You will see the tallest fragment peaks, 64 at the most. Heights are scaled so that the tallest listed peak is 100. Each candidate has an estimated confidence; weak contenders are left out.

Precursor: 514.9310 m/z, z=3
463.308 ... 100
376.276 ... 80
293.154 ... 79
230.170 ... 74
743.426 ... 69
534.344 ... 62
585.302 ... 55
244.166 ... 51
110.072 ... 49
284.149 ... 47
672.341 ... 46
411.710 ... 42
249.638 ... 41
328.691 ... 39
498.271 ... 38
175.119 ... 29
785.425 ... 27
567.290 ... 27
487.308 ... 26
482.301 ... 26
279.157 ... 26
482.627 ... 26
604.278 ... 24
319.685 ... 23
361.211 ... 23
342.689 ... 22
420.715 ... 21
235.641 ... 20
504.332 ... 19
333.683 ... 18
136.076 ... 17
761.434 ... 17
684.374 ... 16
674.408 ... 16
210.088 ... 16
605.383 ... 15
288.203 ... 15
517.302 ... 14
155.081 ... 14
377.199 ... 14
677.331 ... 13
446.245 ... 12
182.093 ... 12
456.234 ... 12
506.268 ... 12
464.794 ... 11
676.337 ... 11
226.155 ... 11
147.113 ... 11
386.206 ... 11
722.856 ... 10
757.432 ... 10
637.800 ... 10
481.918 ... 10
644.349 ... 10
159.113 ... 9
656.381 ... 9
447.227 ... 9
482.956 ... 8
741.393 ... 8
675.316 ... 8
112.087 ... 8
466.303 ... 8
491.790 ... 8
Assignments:
  463.308 y2
  376.276 y1
  293.154 b3++
  230.170 tag ion
  534.344 y3
  585.302 b3
  110.072 imm. H
  284.149 b3-H2O++
  249.638 b2++
  498.271 b2
  567.290 b3-H2O
  361.211 b1
  342.689 b4++
  420.715 b6-H3PO4++
  333.683 b4-H2O++
  761.434 y6-H3PO4
  684.374 b4
  674.408 y5-H3PO4
  605.383 y4
  377.199 b5-H2O++
  456.234 b7-H3PO4++
  386.206 b5++
Match: [TMT6plex]-MHSVSS[Phospho]AASK[TMT6plex], 65%; or [TMT6plex]-MHSVS[Phospho]SAASK[TMT6plex], 35%
Positional isomers that this scan does not fully resolve.
Protein: Aftiphilin (Aftph, Q80WT5); Taxon: Mus musculus; Observed mass: 1541.771 Da

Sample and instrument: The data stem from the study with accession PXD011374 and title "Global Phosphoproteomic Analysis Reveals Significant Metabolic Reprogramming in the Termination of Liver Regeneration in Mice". Organism of origin: Mus musculus. Recorded for this sample: material: liver; extract: phosphopeptides (IMAC enrichment). Enzymatic digestion was performed using trypsin. Instrument = Q Exactive Plus; fragmentation = HCD.